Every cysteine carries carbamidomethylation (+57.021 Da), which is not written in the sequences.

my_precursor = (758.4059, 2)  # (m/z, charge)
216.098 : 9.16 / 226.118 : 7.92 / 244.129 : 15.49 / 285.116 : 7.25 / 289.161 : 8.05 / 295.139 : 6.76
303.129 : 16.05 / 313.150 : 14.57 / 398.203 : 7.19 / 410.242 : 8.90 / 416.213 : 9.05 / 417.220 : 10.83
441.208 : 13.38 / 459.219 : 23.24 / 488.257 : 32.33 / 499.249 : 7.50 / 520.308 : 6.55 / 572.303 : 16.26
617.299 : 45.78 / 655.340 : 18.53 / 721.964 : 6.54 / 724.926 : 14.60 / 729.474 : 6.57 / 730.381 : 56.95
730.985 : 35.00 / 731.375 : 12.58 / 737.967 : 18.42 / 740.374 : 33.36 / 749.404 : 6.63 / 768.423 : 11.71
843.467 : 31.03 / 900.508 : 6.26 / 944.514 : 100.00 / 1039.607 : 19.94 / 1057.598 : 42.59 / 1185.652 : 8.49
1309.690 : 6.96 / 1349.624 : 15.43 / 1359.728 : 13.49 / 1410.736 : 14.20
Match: [Carbamyl]-LSSQITLLEAQNR (near certain)
Precursor mass error: -5.3 ppm | From protein: Golgin subfamily B member 1 (GOLGB1, Q14789) | Precursor neutral mass: 1514.797 Da | Residues the ladder does not order: N12-R13
What each peak is:
y2+	289.161
y3+	417.220
y4+	488.257
y5+	617.299
y6+	730.381
y7+	843.467
y8+	944.514
y9+	1057.598
y10+	1185.652
y12+	1359.728
b2+	244.129
b4+	459.219
b5+	572.303
b2-H2O+	226.118
b3-H2O+	313.150
b4-H2O+	441.208
b6-H2O+	655.340
b7-H2O+	768.423
precursor-H2O++	749.404
int(SQ)	216.098
int(SSQ-H2O)	285.116
int(SSQ)	303.129
int(SSQI)	416.213

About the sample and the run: Material from Homo sapiens was analysed. Recorded for this sample: strain: BT-474; material: cultured breast cancer cells; extract: full proteome, hydrophilic strong anion exchange fractionation; fraction: 5. Digestion of the proteins employed trypsin. Fragmented using HCD.